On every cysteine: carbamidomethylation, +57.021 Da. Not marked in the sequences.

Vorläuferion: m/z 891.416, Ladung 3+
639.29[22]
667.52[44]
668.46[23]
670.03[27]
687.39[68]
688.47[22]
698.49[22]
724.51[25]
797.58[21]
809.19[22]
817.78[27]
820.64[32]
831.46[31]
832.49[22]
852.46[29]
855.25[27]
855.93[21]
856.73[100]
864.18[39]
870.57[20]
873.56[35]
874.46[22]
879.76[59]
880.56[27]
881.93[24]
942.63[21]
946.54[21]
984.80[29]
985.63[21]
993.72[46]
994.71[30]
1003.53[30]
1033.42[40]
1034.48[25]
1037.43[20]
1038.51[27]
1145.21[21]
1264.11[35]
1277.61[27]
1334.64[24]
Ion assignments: {"639.29": "y11²⁺", "667.52": "b5 or y12²⁺", "670.03": "b11²⁺", "687.39": "y5", "688.47": "y5 M+1", "698.49": "b12²⁺", "724.51": "b6", "817.78": "y14²⁺", "820.64": "b14²⁺", "831.46": "y7", "852.46": "b7", "864.18": "b15²⁺", "946.54": "y8", "993.72": "b18²⁺", "1003.53": "y18²⁺", "1033.42": "y9", "1034.48": "y9 M+1", "1038.51": "b9", "1145.21": "y20²⁺", "1277.61": "y11", "1334.64": "y12"}
Peptide candidates:
- LRNPWGQGEWNGPFSDGSPEWQK (99%)
Modified residues: none
Molecular formula: C121H166N34O36
Theoretical neutral mass: 2671.2204 Da
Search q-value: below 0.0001
Precursor neutral mass: 2671.226 Da

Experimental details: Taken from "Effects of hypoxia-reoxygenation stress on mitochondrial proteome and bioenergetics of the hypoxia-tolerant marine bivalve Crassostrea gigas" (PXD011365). Source organism: Magallana gigas. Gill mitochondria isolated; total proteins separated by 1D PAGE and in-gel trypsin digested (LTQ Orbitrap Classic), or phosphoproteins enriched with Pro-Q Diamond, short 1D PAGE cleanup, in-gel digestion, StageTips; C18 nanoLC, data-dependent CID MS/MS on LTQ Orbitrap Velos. Conditions of this sample: material: gill mitochondria; extract: phosphoprotein-enriched mitochondrial proteins. Digested with trypsin. Frag. method: CID. The fragment scans are low resolution (about ±0.5 m/z).